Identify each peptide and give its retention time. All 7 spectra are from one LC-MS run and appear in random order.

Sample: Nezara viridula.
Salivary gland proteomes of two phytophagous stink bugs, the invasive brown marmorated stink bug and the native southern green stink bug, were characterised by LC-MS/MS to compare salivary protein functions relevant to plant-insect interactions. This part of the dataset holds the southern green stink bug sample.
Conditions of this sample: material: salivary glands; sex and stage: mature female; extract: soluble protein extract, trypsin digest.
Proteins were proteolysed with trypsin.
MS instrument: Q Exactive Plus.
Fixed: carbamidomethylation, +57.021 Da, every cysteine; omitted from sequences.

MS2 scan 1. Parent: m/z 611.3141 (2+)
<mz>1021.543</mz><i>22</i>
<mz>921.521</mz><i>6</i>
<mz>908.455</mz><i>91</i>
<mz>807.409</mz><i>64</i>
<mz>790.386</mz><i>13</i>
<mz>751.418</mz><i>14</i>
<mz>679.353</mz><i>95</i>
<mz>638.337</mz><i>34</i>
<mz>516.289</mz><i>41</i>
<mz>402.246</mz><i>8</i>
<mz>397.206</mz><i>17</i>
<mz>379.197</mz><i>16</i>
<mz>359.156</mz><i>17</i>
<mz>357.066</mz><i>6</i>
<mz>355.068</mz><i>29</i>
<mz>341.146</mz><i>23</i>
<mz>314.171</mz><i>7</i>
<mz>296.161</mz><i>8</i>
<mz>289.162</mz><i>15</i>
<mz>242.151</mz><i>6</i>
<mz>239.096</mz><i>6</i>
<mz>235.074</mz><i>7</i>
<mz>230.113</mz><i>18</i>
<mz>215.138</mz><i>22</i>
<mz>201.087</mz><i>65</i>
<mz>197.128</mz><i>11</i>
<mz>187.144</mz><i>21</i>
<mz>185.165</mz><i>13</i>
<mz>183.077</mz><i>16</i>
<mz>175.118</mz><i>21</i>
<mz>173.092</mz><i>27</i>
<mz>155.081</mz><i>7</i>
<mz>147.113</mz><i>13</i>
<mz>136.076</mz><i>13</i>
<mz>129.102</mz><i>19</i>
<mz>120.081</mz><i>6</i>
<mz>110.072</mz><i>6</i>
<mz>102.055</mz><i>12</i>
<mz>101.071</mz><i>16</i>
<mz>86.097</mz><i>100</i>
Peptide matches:
- EALTQYNLNR	99%
Explained peaks:
<mz>1021.543</mz><i>22</i> = y8
<mz>921.521</mz><i>6</i> = ?
<mz>908.455</mz><i>91</i> = y7
<mz>807.409</mz><i>64</i> = y6
<mz>790.386</mz><i>13</i> = y6-NH3
<mz>751.418</mz><i>14</i> = ?
<mz>679.353</mz><i>95</i> = y5
<mz>638.337</mz><i>34</i> = ?
<mz>516.289</mz><i>41</i> = y4
<mz>402.246</mz><i>8</i> = y3
<mz>397.206</mz><i>17</i> = b4-H2O
<mz>379.197</mz><i>16</i> = ?
<mz>359.156</mz><i>17</i> = ?
<mz>357.066</mz><i>6</i> = ?
<mz>355.068</mz><i>29</i> = ?
<mz>341.146</mz><i>23</i> = ?
<mz>314.171</mz><i>7</i> = b3
<mz>296.161</mz><i>8</i> = b3-H2O
<mz>289.162</mz><i>15</i> = y2
<mz>242.151</mz><i>6</i> = ?
<mz>239.096</mz><i>6</i> = ?
<mz>235.074</mz><i>7</i> = ?
<mz>230.113</mz><i>18</i> = TQ internal
<mz>215.138</mz><i>22</i> = LT internal
<mz>201.087</mz><i>65</i> = b2
<mz>197.128</mz><i>11</i> = LT-H2O internal
<mz>187.144</mz><i>21</i> = LT-CO internal
<mz>185.165</mz><i>13</i> = ?
<mz>183.077</mz><i>16</i> = b2-H2O
<mz>175.118</mz><i>21</i> = y1
<mz>173.092</mz><i>27</i> = a2
<mz>155.081</mz><i>7</i> = ?
<mz>147.113</mz><i>13</i> = ?
<mz>136.076</mz><i>13</i> = Imm-Y
<mz>129.102</mz><i>19</i> = ?
<mz>120.081</mz><i>6</i> = ?
<mz>110.072</mz><i>6</i> = ?
<mz>102.055</mz><i>12</i> = a1
<mz>101.071</mz><i>16</i> = Imm-Q
<mz>86.097</mz><i>100</i> = Imm-L/I
Retention time: 23.4 min

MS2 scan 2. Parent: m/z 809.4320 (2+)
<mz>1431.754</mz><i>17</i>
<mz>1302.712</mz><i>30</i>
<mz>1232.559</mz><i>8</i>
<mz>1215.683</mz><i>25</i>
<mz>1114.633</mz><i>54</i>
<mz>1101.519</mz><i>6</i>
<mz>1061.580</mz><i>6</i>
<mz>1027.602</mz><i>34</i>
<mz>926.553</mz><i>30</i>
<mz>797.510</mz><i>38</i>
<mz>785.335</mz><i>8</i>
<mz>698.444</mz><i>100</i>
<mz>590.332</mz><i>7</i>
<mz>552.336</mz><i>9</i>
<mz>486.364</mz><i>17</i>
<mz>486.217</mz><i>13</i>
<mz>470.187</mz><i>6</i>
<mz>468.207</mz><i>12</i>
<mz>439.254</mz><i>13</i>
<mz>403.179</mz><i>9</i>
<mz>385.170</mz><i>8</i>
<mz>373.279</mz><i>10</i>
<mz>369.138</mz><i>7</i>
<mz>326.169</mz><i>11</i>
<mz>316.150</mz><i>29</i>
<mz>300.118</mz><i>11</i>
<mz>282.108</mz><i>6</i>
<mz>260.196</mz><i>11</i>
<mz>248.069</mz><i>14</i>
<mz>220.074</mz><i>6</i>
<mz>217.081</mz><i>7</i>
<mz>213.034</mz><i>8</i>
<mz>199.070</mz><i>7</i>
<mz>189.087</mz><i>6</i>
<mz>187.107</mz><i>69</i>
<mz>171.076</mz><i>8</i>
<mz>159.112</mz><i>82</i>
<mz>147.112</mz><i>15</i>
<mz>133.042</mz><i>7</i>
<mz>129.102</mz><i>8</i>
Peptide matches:
- SVESTSTEVPDLLIK	99%
Explained peaks:
<mz>1431.754</mz><i>17</i> = y13
<mz>1302.712</mz><i>30</i> = y12
<mz>1232.559</mz><i>8</i> = ?
<mz>1215.683</mz><i>25</i> = y11
<mz>1114.633</mz><i>54</i> = y10
<mz>1101.519</mz><i>6</i> = ?
<mz>1061.580</mz><i>6</i> = ?
<mz>1027.602</mz><i>34</i> = y9
<mz>926.553</mz><i>30</i> = y8
<mz>797.510</mz><i>38</i> = y7
<mz>785.335</mz><i>8</i> = ?
<mz>698.444</mz><i>100</i> = y6
<mz>590.332</mz><i>7</i> = ?
<mz>552.336</mz><i>9</i> = PDLLI internal
<mz>486.364</mz><i>17</i> = y4
<mz>486.217</mz><i>13</i> = b5-H2O
<mz>470.187</mz><i>6</i> = ?
<mz>468.207</mz><i>12</i> = ?
<mz>439.254</mz><i>13</i> = PDLL internal
<mz>403.179</mz><i>9</i> = b4
<mz>385.170</mz><i>8</i> = b4-H2O
<mz>373.279</mz><i>10</i> = y3
<mz>369.138</mz><i>7</i> = ?
<mz>326.169</mz><i>11</i> = EVP internal
<mz>316.150</mz><i>29</i> = b3
<mz>300.118</mz><i>11</i> = ?
<mz>282.108</mz><i>6</i> = ?
<mz>260.196</mz><i>11</i> = y2
<mz>248.069</mz><i>14</i> = ?
<mz>220.074</mz><i>6</i> = ?
<mz>217.081</mz><i>7</i> = ES internal
<mz>213.034</mz><i>8</i> = ?
<mz>199.070</mz><i>7</i> = ES-H2O internal
<mz>189.087</mz><i>6</i> = ST internal
<mz>187.107</mz><i>69</i> = b2
<mz>171.076</mz><i>8</i> = ST-H2O internal
<mz>159.112</mz><i>82</i> = a2
<mz>147.112</mz><i>15</i> = y1
<mz>133.042</mz><i>7</i> = ?
<mz>129.102</mz><i>8</i> = y1-H2O
Retention time: 39.2 min

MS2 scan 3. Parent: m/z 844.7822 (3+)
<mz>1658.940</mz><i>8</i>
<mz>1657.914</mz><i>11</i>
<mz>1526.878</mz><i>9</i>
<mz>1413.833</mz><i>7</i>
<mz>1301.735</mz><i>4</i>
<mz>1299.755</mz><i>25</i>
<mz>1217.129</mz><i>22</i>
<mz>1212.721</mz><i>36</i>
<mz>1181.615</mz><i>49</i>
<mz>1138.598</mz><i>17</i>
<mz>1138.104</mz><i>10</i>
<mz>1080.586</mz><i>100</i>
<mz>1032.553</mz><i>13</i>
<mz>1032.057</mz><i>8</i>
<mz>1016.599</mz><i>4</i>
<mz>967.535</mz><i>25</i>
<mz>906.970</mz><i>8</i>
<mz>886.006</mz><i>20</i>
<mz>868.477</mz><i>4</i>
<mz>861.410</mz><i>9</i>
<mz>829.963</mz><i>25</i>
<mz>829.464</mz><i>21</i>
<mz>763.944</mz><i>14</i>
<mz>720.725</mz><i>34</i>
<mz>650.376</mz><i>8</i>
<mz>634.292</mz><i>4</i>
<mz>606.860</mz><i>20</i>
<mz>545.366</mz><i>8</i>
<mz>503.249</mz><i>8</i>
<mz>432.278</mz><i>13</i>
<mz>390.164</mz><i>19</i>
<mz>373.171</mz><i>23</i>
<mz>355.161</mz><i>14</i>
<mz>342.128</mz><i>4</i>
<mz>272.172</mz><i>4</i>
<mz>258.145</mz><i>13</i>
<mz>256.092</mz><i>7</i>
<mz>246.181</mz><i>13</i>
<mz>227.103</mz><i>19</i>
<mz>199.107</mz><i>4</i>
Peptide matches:
- VASDPEYLMNLSPVDKEVISVVK	99%
Explained peaks:
<mz>1658.940</mz><i>8</i> = ?
<mz>1657.914</mz><i>11</i> = y15
<mz>1526.878</mz><i>9</i> = y14
<mz>1413.833</mz><i>7</i> = ?
<mz>1301.735</mz><i>4</i> = ?
<mz>1299.755</mz><i>25</i> = y12
<mz>1217.129</mz><i>22</i> = y22^2
<mz>1212.721</mz><i>36</i> = y11
<mz>1181.615</mz><i>49</i> = y21^2
<mz>1138.598</mz><i>17</i> = y20^2 iso1
<mz>1138.104</mz><i>10</i> = y20^2
<mz>1080.586</mz><i>100</i> = y19^2
<mz>1032.553</mz><i>13</i> = y18^2 iso1
<mz>1032.057</mz><i>8</i> = y18^2
<mz>1016.599</mz><i>4</i> = y9
<mz>967.535</mz><i>25</i> = y17^2
<mz>906.970</mz><i>8</i> = ?
<mz>886.006</mz><i>20</i> = y16^2
<mz>868.477</mz><i>4</i> = ?
<mz>861.410</mz><i>9</i> = ?
<mz>829.963</mz><i>25</i> = y15^2 iso1
<mz>829.464</mz><i>21</i> = y15^2
<mz>763.944</mz><i>14</i> = y14^2
<mz>720.725</mz><i>34</i> = ?
<mz>650.376</mz><i>8</i> = y12^2
<mz>634.292</mz><i>4</i> = PEYLM internal
<mz>606.860</mz><i>20</i> = y11^2
<mz>545.366</mz><i>8</i> = y5
<mz>503.249</mz><i>8</i> = PEYL internal
<mz>432.278</mz><i>13</i> = y4
<mz>390.164</mz><i>19</i> = PEY internal
<mz>373.171</mz><i>23</i> = b4
<mz>355.161</mz><i>14</i> = b4-H2O
<mz>342.128</mz><i>4</i> = DPE internal
<mz>272.172</mz><i>4</i> = ?
<mz>258.145</mz><i>13</i> = b3
<mz>256.092</mz><i>7</i> = ?
<mz>246.181</mz><i>13</i> = y2
<mz>227.103</mz><i>19</i> = PE internal
<mz>199.107</mz><i>4</i> = PE-CO internal
Retention time: 50.5 min

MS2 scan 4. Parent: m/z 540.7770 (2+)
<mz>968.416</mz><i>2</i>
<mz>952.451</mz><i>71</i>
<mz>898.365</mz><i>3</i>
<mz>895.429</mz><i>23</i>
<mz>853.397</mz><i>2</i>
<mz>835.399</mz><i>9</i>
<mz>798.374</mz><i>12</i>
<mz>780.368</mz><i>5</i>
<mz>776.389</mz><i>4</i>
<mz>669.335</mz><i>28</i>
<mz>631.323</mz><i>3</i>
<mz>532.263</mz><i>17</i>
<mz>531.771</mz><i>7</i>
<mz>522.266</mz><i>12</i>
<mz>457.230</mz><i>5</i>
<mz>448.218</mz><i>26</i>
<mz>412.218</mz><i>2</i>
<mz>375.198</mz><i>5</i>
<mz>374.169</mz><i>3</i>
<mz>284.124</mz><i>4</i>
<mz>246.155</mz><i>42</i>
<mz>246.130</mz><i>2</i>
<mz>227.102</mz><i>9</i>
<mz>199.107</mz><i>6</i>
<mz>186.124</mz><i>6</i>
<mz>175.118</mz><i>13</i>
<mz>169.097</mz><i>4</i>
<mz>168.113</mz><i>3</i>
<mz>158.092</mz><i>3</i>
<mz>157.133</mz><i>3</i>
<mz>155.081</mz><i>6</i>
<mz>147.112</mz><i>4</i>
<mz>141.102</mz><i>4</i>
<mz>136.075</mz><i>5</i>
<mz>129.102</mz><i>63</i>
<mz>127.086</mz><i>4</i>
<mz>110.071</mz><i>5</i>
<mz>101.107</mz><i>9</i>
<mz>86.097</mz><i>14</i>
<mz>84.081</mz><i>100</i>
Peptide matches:
- KGPEFFEAR	99%
Explained peaks:
<mz>968.416</mz><i>2</i> = ?
<mz>952.451</mz><i>71</i> = y8
<mz>898.365</mz><i>3</i> = ?
<mz>895.429</mz><i>23</i> = y7
<mz>853.397</mz><i>2</i> = ?
<mz>835.399</mz><i>9</i> = b7
<mz>798.374</mz><i>12</i> = y6
<mz>780.368</mz><i>5</i> = y6-H2O
<mz>776.389</mz><i>4</i> = ?
<mz>669.335</mz><i>28</i> = y5
<mz>631.323</mz><i>3</i> = ?
<mz>532.263</mz><i>17</i> = precursor-NH3^2
<mz>531.771</mz><i>7</i> = precursor-H2O^2
<mz>522.266</mz><i>12</i> = y4
<mz>457.230</mz><i>5</i> = ?
<mz>448.218</mz><i>26</i> = y7^2
<mz>412.218</mz><i>2</i> = b4
<mz>375.198</mz><i>5</i> = y3
<mz>374.169</mz><i>3</i> = PEF internal
<mz>284.124</mz><i>4</i> = GPE internal
<mz>246.155</mz><i>42</i> = y2
<mz>246.130</mz><i>2</i> = ?
<mz>227.102</mz><i>9</i> = PE internal
<mz>199.107</mz><i>6</i> = PE-CO internal
<mz>186.124</mz><i>6</i> = b2
<mz>175.118</mz><i>13</i> = y1
<mz>169.097</mz><i>4</i> = b2-NH3
<mz>168.113</mz><i>3</i> = b2-H2O
<mz>158.092</mz><i>3</i> = y1-NH3
<mz>157.133</mz><i>3</i> = ?
<mz>155.081</mz><i>6</i> = GP internal
<mz>147.112</mz><i>4</i> = ?
<mz>141.102</mz><i>4</i> = ?
<mz>136.075</mz><i>5</i> = ?
<mz>129.102</mz><i>63</i> = ?
<mz>127.086</mz><i>4</i> = GP-CO internal
<mz>110.071</mz><i>5</i> = ?
<mz>101.107</mz><i>9</i> = a1
<mz>86.097</mz><i>14</i> = ?
<mz>84.081</mz><i>100</i> = Imm-K-NH3
Retention time: 23.3 min

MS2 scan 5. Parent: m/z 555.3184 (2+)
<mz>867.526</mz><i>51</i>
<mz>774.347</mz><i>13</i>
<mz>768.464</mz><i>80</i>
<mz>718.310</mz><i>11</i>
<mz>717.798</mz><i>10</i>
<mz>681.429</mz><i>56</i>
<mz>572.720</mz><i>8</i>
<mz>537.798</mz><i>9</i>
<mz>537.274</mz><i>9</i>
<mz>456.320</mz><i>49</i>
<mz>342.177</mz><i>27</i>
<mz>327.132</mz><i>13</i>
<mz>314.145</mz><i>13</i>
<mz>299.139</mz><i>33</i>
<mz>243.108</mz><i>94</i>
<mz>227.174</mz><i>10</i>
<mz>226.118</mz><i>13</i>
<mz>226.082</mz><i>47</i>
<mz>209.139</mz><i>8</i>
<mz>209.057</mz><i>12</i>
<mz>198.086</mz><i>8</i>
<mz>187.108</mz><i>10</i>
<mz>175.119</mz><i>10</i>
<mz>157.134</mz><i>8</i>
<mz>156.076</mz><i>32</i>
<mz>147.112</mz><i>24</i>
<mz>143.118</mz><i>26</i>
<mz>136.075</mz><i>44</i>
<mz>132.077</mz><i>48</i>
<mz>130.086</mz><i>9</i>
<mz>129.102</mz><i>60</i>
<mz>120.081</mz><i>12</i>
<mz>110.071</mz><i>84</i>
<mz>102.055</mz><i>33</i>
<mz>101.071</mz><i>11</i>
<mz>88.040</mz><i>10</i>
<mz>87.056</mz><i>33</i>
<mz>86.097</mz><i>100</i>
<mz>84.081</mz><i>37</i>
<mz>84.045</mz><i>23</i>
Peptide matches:
- NQVSPQPIVK	99%
Explained peaks:
<mz>867.526</mz><i>51</i> = y8
<mz>774.347</mz><i>13</i> = ?
<mz>768.464</mz><i>80</i> = y7
<mz>718.310</mz><i>11</i> = ?
<mz>717.798</mz><i>10</i> = ?
<mz>681.429</mz><i>56</i> = y6
<mz>572.720</mz><i>8</i> = ?
<mz>537.798</mz><i>9</i> = ?
<mz>537.274</mz><i>9</i> = ?
<mz>456.320</mz><i>49</i> = y4
<mz>342.177</mz><i>27</i> = b3
<mz>327.132</mz><i>13</i> = ?
<mz>314.145</mz><i>13</i> = ?
<mz>299.139</mz><i>33</i> = ?
<mz>243.108</mz><i>94</i> = b2
<mz>227.174</mz><i>10</i> = ?
<mz>226.118</mz><i>13</i> = PQ internal
<mz>226.082</mz><i>47</i> = b2-NH3
<mz>209.139</mz><i>8</i> = ?
<mz>209.057</mz><i>12</i> = ?
<mz>198.086</mz><i>8</i> = ?
<mz>187.108</mz><i>10</i> = VS internal
<mz>175.119</mz><i>10</i> = ?
<mz>157.134</mz><i>8</i> = ?
<mz>156.076</mz><i>32</i> = ?
<mz>147.112</mz><i>24</i> = y1
<mz>143.118</mz><i>26</i> = ?
<mz>136.075</mz><i>44</i> = ?
<mz>132.077</mz><i>48</i> = ?
<mz>130.086</mz><i>9</i> = y1-NH3
<mz>129.102</mz><i>60</i> = y1-H2O
<mz>120.081</mz><i>12</i> = ?
<mz>110.071</mz><i>84</i> = ?
<mz>102.055</mz><i>33</i> = ?
<mz>101.071</mz><i>11</i> = Imm-Q
<mz>88.040</mz><i>10</i> = ?
<mz>87.056</mz><i>33</i> = a1
<mz>86.097</mz><i>100</i> = Imm-L/I
<mz>84.081</mz><i>37</i> = Imm-K-NH3
<mz>84.045</mz><i>23</i> = Imm-Q-NH3
Retention time: 18.3 min

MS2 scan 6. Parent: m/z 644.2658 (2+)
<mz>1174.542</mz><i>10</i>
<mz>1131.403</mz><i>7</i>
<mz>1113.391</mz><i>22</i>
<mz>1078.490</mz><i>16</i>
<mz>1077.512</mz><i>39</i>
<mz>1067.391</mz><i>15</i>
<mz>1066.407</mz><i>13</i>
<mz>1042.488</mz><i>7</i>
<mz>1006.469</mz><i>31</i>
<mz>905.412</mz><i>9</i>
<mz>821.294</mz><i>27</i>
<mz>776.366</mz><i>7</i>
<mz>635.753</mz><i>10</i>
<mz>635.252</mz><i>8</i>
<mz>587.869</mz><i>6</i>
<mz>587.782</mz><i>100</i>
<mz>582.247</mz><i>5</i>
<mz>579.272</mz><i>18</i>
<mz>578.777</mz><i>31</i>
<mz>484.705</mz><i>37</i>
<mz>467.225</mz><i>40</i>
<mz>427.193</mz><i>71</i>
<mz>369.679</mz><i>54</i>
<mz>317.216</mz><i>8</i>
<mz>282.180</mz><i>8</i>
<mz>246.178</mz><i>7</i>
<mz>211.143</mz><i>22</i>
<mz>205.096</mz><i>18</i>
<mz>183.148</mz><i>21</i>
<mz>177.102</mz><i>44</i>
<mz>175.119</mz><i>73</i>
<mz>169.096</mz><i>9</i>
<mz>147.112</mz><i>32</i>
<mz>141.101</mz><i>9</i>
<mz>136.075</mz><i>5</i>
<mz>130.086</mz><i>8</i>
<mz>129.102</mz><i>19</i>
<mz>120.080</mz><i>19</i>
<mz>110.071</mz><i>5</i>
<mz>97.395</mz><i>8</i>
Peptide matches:
- GFDDDRDYER	99%
Explained peaks:
<mz>1174.542</mz><i>10</i> = ?
<mz>1131.403</mz><i>7</i> = ?
<mz>1113.391</mz><i>22</i> = b9
<mz>1078.490</mz><i>16</i> = ?
<mz>1077.512</mz><i>39</i> = ?
<mz>1067.391</mz><i>15</i> = ?
<mz>1066.407</mz><i>13</i> = y8-NH3
<mz>1042.488</mz><i>7</i> = ?
<mz>1006.469</mz><i>31</i> = ?
<mz>905.412</mz><i>9</i> = ?
<mz>821.294</mz><i>27</i> = b7
<mz>776.366</mz><i>7</i> = ?
<mz>635.753</mz><i>10</i> = precursor-NH3^2
<mz>635.252</mz><i>8</i> = precursor-H2O^2
<mz>587.869</mz><i>6</i> = ?
<mz>587.782</mz><i>100</i> = ?
<mz>582.247</mz><i>5</i> = y4
<mz>579.272</mz><i>18</i> = ?
<mz>578.777</mz><i>31</i> = ?
<mz>484.705</mz><i>37</i> = y7^2
<mz>467.225</mz><i>40</i> = y3
<mz>427.193</mz><i>71</i> = y6^2
<mz>369.679</mz><i>54</i> = y5^2
<mz>317.216</mz><i>8</i> = ?
<mz>282.180</mz><i>8</i> = ?
<mz>246.178</mz><i>7</i> = ?
<mz>211.143</mz><i>22</i> = ?
<mz>205.096</mz><i>18</i> = b2
<mz>183.148</mz><i>21</i> = ?
<mz>177.102</mz><i>44</i> = a2
<mz>175.119</mz><i>73</i> = y1
<mz>169.096</mz><i>9</i> = ?
<mz>147.112</mz><i>32</i> = ?
<mz>141.101</mz><i>9</i> = ?
<mz>136.075</mz><i>5</i> = Imm-Y
<mz>130.086</mz><i>8</i> = ?
<mz>129.102</mz><i>19</i> = ?
<mz>120.080</mz><i>19</i> = Imm-F
<mz>110.071</mz><i>5</i> = ?
<mz>97.395</mz><i>8</i> = ?
Likely also present: LPATENSEEAVK, 2+, precursor 644.32. Ions: y1 147.112, b2 211.143, y2 246.178, b3 282.180, y3 317.216, y8 905.412, y9 1006.469
Retention time: 16.1 min

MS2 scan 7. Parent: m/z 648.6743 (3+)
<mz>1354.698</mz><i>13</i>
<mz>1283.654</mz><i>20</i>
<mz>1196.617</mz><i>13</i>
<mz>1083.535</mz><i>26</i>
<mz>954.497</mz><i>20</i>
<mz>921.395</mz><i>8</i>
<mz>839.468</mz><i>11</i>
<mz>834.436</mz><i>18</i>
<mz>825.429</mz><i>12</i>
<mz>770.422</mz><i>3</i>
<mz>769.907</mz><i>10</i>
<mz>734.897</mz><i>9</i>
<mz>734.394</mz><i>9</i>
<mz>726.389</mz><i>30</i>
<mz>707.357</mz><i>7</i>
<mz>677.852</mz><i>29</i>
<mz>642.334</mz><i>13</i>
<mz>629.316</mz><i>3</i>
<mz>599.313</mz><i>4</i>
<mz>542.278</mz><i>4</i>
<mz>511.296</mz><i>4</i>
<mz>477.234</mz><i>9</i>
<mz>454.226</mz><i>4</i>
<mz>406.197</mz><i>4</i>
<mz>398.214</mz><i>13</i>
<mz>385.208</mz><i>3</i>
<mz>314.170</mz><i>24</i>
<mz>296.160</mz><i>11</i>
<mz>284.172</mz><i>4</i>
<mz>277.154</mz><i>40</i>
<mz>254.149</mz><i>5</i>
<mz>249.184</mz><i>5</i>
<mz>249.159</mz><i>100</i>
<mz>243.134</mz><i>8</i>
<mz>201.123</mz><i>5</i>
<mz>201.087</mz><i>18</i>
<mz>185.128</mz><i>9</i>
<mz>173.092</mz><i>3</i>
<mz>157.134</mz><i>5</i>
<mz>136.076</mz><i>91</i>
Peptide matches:
- YLEAIASLEDLSQLNHK	99%
Explained peaks:
<mz>1354.698</mz><i>13</i> = y12
<mz>1283.654</mz><i>20</i> = y11
<mz>1196.617</mz><i>13</i> = y10
<mz>1083.535</mz><i>26</i> = y9
<mz>954.497</mz><i>20</i> = y8
<mz>921.395</mz><i>8</i> = ?
<mz>839.468</mz><i>11</i> = y7
<mz>834.436</mz><i>18</i> = y15^2
<mz>825.429</mz><i>12</i> = y15-H2O^2
<mz>770.422</mz><i>3</i> = ?
<mz>769.907</mz><i>10</i> = y14^2
<mz>734.897</mz><i>9</i> = y13^2 iso1
<mz>734.394</mz><i>9</i> = y13^2
<mz>726.389</mz><i>30</i> = y6
<mz>707.357</mz><i>7</i> = ?
<mz>677.852</mz><i>29</i> = y12^2
<mz>642.334</mz><i>13</i> = y11^2
<mz>629.316</mz><i>3</i> = ?
<mz>599.313</mz><i>4</i> = ?
<mz>542.278</mz><i>4</i> = y9^2
<mz>511.296</mz><i>4</i> = y4
<mz>477.234</mz><i>9</i> = b4
<mz>454.226</mz><i>4</i> = ?
<mz>406.197</mz><i>4</i> = b3
<mz>398.214</mz><i>13</i> = y3
<mz>385.208</mz><i>3</i> = EAIA internal
<mz>314.170</mz><i>24</i> = LEA internal
<mz>296.160</mz><i>11</i> = LEA-H2O internal
<mz>284.172</mz><i>4</i> = y2
<mz>277.154</mz><i>40</i> = b2
<mz>254.149</mz><i>5</i> = ?
<mz>249.184</mz><i>5</i> = ?
<mz>249.159</mz><i>100</i> = a2
<mz>243.134</mz><i>8</i> = LE internal
<mz>201.123</mz><i>5</i> = SL internal
<mz>201.087</mz><i>18</i> = EA internal
<mz>185.128</mz><i>9</i> = AI internal
<mz>173.092</mz><i>3</i> = EA-CO internal
<mz>157.134</mz><i>5</i> = AI-CO internal
<mz>136.076</mz><i>91</i> = Imm-Y
Retention time: 49.0 min